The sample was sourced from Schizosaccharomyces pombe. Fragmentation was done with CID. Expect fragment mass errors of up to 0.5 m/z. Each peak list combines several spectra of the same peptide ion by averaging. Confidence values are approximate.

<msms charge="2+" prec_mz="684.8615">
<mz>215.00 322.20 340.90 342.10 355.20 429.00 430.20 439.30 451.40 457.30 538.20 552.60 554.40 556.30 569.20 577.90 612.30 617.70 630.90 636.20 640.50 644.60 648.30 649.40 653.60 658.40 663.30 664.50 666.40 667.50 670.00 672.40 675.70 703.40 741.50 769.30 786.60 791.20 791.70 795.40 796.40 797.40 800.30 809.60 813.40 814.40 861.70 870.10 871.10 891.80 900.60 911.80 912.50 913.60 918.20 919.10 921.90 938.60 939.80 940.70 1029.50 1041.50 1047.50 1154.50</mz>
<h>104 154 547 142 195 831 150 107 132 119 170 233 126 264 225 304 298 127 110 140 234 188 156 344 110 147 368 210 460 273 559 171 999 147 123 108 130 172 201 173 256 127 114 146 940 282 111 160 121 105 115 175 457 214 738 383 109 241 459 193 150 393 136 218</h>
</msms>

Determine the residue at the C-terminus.
Arginine, symbol R.

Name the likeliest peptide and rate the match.
TLLEVFNTEFR
Assignment confidence: confident, 99%

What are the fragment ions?
322.20,y2
451.40,y3
666.40,y5
813.40,y6
912.50,y7
1041.50,y8
1154.50,y9
577.90,y9^2
215.00,b2
457.30,b4
556.30,b5
703.40,b6
1047.50,b9
648.30,y5-H2O
795.40,y6-H2O
796.40,y6-NH3
439.30,b4-H2O
900.60,b8-H2O
1029.50,b9-H2O
675.70,precursor-H2O^2
797.40,y6-NH3 M+1
814.40,y6 M+1
913.60,y7 M+1